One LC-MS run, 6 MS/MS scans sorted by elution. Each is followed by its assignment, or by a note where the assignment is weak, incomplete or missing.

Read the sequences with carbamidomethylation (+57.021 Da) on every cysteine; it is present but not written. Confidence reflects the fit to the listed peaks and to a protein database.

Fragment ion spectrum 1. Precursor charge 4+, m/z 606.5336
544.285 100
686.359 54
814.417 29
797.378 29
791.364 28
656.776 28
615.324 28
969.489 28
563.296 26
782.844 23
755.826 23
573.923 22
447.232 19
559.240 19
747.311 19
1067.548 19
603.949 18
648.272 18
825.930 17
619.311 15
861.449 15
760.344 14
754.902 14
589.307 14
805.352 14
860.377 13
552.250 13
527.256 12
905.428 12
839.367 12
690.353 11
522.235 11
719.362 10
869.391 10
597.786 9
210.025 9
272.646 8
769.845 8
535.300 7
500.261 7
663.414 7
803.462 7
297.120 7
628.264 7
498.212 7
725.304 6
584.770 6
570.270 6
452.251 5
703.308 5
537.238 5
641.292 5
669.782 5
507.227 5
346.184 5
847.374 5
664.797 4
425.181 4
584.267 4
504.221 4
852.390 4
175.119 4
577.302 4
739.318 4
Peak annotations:
175.119: y1+
272.646: y5++
297.120: b3-NH3+
346.184: y3+
425.181: b4-NH3+
447.232: y4+
527.256: y5-NH3+
544.285: y5+
552.250: b5-H2O+
570.270: b5+
615.324: y6+
628.264: b12++
669.782: b13-H2O++
686.359: y7+
747.311: b15-NH3++
755.826: b15++
805.352: b16++
814.417: y8+
860.377: b17-H2O++
869.391: b17++
1067.548: y11+
Top hit: QGQQQPAAAAEHTPGVQAAPTGNR with a calcium ion in place of two protons (+37.947 Da) (unlocalised)
Chance of being right: 40%
Neutral mass: 2422.105 Da

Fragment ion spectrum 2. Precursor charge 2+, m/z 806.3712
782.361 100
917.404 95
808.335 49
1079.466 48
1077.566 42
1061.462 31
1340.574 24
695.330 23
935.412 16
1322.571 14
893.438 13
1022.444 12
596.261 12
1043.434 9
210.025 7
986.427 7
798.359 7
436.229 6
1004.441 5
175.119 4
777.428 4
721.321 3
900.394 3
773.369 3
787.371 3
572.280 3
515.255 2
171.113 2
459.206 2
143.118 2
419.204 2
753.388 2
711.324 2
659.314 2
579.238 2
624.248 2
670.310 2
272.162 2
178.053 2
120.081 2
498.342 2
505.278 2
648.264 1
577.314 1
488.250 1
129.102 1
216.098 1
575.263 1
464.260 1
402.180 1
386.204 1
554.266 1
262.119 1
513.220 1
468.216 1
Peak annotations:
120.081: imm F
143.118: a2+
171.113: b2+
175.119: y1+
216.098: internal TGG
262.119: internal GGF
272.162: b3+
386.204: b5+
419.204: y4-NH3+
436.229: y4+
459.206: b10++
468.216: y8++
515.255: b6-H2O+
572.280: b7-H2O+
579.238: y5-NH3+
596.261: y5+
659.314: b8-H2O+
695.330: y6+
721.321: y14++
782.361: y7+
917.404: b10+
935.412: y8+
1004.441: y9-H2O+
1022.444: y9+
1061.462: y10-H2O+
1079.466: y10+
1322.571: y13-H2O+
1340.574: y13+
Top hit: GLTGGFGSH[+15.9949]SVCGGFR
Chance of being right: 75%
Neutral mass: 1610.728 Da

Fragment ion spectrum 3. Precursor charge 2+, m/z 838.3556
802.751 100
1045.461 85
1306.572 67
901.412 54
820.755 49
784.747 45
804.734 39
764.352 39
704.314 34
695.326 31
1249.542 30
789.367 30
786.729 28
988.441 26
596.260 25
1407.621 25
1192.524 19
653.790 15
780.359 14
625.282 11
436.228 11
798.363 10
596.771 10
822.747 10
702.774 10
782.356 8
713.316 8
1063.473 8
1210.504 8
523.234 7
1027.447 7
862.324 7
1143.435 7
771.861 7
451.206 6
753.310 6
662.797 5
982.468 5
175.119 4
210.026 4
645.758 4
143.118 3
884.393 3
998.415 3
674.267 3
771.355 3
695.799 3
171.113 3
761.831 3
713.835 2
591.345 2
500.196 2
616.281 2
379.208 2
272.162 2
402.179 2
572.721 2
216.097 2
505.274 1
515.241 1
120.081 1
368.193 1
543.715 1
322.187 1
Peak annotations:
120.081: imm F
143.118: a2+
171.113: b2+
175.119: y1+
216.097: internal TGG
272.162: b3+
322.187: y2+
368.193: b5-H2O+
379.208: y3+
436.228: y4+
451.206: y8-H3PO4++
500.196: y8++
523.234: y10-H3PO4++
543.715: y9++
596.260: y5+
596.771: y11-H3PO4++
625.282: y12-H3PO4++
645.758: y11++
653.790: y13-H3PO4++
674.267: y12++
695.326: y6+
702.774: y13++
704.314: y14-H3PO4++
753.310: y14++
764.352: y7-H3PO4+
789.367: precursor-H3PO4++
862.324: y7+
901.412: y8-H3PO4+
982.468: b11-H3PO4+
988.441: y9-H3PO4+
1045.461: y10-H3PO4+
1143.435: y10+
1192.524: y11-H3PO4+
1249.542: y12-H3PO4+
1306.572: y13-H3PO4+
1407.621: y14-H3PO4+
Top hit: GLTGGFGSHS[+79.9663]VCGGFR
Chance of being right: 99%
Molecular formula: C68H103N22O24PS | Precursor error: -0.4 ppm | Share of listed intensity explained: 61% | Neutral mass: 1674.697 Da

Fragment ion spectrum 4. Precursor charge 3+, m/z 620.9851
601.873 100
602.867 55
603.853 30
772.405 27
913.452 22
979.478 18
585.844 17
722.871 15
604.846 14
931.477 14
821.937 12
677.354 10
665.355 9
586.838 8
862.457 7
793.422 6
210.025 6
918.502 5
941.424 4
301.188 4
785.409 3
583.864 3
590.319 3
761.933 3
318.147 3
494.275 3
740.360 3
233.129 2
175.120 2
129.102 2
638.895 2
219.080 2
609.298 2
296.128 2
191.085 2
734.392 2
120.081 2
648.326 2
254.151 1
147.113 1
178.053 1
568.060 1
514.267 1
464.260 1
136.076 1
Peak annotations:
120.081: imm F
175.120: y1+
191.085: a2+
219.080: b2+
254.151: b3-CH4SO+
318.147: b3+
464.260: y4+
514.267: b9++
665.355: y11++
722.871: y12++
772.405: y13++
821.937: y14++
913.452: b8-NH3+
931.477: y8+
Top hit: M[+15.9949]AVVDLERPPAW[+15.9949]FAAR
Chance of being right: 75%
Neutral mass: 1859.933 Da

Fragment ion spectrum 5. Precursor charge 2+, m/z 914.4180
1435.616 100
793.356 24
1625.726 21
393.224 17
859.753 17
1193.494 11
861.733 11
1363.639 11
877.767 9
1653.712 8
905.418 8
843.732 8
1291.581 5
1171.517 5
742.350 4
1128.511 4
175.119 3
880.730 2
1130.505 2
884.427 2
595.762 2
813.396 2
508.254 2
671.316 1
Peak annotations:
175.119: y1+
393.224: y3+
508.254: y4+
671.316: y5+
742.350: y6+
813.396: y7+
884.427: y8+
905.418: precursor-H2O++
1435.616: b13+
1625.726: a15+
1653.712: b15+
Top hit: LESFYGPQAAAYDAFR with a sodium ion in place of a proton (+21.982 Da); the site is not settled
Chance of being right: 40%
Neutral mass: 1826.821 Da

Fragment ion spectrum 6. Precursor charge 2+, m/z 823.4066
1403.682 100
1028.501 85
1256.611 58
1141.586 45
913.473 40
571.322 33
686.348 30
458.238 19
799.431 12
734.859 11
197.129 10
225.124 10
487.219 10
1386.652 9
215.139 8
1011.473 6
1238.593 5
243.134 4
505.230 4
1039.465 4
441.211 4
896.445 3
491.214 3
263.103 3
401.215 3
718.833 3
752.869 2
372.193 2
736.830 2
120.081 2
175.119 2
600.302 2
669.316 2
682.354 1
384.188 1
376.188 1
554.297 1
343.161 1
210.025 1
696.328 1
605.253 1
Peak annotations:
120.081: imm F
175.119: y1+
215.139: a2+
225.124: b2-H2O+
243.134: b2+
263.103: internal FD
343.161: internal IDN
372.193: b3-H2O+
376.188: internal IFD
384.188: y3-NH3+
401.215: y3+
441.211: y4-NH3+
458.238: y4+
487.219: b4-H2O+
491.214: internal FDID
505.230: b4+
554.297: y5-NH3+
571.322: y5+
600.302: b5-H2O+
669.316: y6-NH3+
686.348: y6+
799.431: y7+
896.445: y8-NH3+
913.473: y8+
1011.473: y9-NH3+
1028.501: y9+
1141.586: y10+
1238.593: y11-H2O+
1256.611: y11+
1386.652: y12-NH3+
1403.682: y12+
Top hit: [+42.0106]-SIFDIDNIDIGPER
Chance of being right: 65%
Neutral mass: 1644.799 Da

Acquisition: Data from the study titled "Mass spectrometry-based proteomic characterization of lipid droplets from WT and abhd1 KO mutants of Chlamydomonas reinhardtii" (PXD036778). Biological source: Chlamydomonas reinhardtii. Lipid droplets isolated by sucrose gradient flotation from French-press lysed N-starved cells, detergent and salt washed, trypsin digested, nanoLC-MS/MS on Q Exactive HF, label-free. Sample details: material: isolated lipid droplets; treatment: nitrogen starvation; genotype: abhd1-1 knockout. The proteins had been digested by trypsin. Acquisition instrument: Q Exactive HF.